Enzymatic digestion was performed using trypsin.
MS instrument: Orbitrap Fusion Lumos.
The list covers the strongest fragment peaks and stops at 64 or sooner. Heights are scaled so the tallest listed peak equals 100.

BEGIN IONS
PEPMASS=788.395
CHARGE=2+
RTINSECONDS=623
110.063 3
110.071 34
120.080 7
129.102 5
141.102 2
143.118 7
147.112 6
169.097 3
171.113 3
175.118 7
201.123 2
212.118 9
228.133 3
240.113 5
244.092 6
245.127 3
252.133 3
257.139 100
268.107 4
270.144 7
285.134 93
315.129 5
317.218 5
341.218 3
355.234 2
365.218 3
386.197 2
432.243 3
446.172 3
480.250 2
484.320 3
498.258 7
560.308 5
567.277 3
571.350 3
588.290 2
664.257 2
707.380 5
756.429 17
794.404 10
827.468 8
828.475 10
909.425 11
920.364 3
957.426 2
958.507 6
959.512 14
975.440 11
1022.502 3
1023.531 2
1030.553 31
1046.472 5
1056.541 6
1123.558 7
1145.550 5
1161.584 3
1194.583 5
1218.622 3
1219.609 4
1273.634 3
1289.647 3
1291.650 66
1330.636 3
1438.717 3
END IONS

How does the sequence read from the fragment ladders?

At charge 2+, a precursor m/z of 788.395 gives a neutral mass of 1574.775 Da.

y fragments, read from the C-terminus, starting with one water and one proton (19.018):
y1 147.112: +128.094 = K
y3 317.218: +170.106 = possibly A + V, or G + L/I
y4 432.243: +115.025 = D
y5 560.308: +128.065 = Q
y6 707.380: +147.072 = F
y7 794.404: +87.024 = S
y8 909.425: +115.021 = D
y9 1022.502: +113.077 = L/I
y10 1123.558: +101.056 = T
y11 1194.583: +71.025 = A
y12 1291.650: +97.067 = P
y13 1438.717: +147.067 = F
From the end of the y ladder to the whole peptide (MH+): 137.07 = H

What the steps support is HFPATLDSFQD<170.106>K; they leave the rest open. Read L as L or I.

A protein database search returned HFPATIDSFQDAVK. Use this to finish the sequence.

Gap 170.106 -> AV (170.106)
The whole peptide comes to 1574.773 Da, against 1574.775 measured.

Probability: 99%
Ions assigned: 147.11 y1, 317.22 y3, 432.24 y4, 560.31 y5, 707.38 y6, 794.40 y7, 909.43 y8, 1022.50 y9, 1123.56 y10, 1194.58 y11, 1291.65 y12, 1438.72 y13, 285.13 b2, 129.10 y1-H2O, 1273.63 y12-H2O, 257.14 a2, 141.10 internal-PA-CO, 143.12 internal-AV-CO, 169.10 internal-PA, 171.11 internal-AV, 244.09 internal-QD, 245.13 internal-FP, 252.13 internal-PAT-H2O, 270.14 internal-PAT, 315.13 internal-QDA, 498.26 internal-PATID, 110.07 immonium H, 120.08 immonium F